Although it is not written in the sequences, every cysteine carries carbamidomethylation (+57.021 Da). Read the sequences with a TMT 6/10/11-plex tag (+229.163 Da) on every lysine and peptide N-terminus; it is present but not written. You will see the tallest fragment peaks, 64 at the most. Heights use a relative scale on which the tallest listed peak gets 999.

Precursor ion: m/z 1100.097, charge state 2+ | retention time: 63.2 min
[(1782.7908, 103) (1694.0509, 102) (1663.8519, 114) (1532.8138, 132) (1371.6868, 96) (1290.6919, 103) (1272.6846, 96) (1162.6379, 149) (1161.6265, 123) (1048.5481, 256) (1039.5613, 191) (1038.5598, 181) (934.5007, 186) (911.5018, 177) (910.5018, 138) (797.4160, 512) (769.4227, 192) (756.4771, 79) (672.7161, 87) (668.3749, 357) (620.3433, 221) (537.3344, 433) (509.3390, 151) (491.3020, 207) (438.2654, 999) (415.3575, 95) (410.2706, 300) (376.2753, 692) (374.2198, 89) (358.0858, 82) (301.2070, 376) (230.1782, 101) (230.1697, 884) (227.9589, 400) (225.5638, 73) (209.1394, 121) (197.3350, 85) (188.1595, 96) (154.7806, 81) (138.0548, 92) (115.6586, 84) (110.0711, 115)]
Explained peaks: imm H at 110.0711, intact tag at 230.1697, b1 at 301.2070, y1 at 376.2753, a2 at 410.2706, b2 at 438.2654, y2 at 491.3020, a3 at 509.3390, b3 at 537.3344, y3 at 620.3433, b4 at 668.3749, a5 at 769.4227, b5 at 797.4160, b6 at 910.5018, y7 at 934.5007, b7 at 1038.5598, b7 13C at 1039.5613, y8 at 1048.5481, y9 at 1161.6265, y9 13C at 1162.6379
Peptide call: AHVMEIQLNGGSIEDK 0.99
PTMs: only the fixed ones | Chemical formula: C89[13C]8H161N23[15N]2O30S | Calculated mass: 2198.1771 Da | Cleavages seen: 12 of 15 | Observed mass: 2198.179 Da

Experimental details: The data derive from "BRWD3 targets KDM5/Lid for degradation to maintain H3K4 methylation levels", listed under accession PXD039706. The sample was taken from Drosophila melanogaster. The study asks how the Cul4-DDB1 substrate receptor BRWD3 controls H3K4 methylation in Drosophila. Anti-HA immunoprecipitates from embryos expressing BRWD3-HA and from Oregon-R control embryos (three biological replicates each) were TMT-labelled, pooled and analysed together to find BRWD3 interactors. Proteins were cut into peptides with trypsin. Instrument used: Orbitrap Fusion. Fragmentation used: HCD.